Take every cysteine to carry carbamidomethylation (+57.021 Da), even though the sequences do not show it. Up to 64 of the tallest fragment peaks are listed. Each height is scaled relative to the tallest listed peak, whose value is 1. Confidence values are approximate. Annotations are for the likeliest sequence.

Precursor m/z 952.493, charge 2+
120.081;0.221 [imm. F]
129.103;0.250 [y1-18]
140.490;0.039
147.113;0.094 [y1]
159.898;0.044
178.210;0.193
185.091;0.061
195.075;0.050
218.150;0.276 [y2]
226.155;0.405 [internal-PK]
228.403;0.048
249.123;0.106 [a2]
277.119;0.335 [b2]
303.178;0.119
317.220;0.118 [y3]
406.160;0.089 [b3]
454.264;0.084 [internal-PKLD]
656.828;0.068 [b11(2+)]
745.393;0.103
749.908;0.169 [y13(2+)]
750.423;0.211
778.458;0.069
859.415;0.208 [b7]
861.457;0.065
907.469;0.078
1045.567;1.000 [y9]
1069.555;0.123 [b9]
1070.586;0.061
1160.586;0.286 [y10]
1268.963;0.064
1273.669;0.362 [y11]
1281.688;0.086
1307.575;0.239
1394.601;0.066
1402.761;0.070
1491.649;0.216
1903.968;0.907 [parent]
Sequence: FEEPKLDPINEQFVAK
Certainty: secure
Runners-up: none in contention
Theoretical neutral mass: 1902.9727 Da
Matched intensity: 73%
Bond coverage: 10 of 15
Species: Trichoplusia ni
Stretches of unproven order: F1-E2, P4-K5, P8-I9, N10-E11, Q12-F13

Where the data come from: The study covers Spodoptera frugiperda and Trichoplusia ni. Proteins were proteolysed with trypsin. Multiply charged fragments may be listed at their singly charged m/z, since the data were charge-deconvoluted.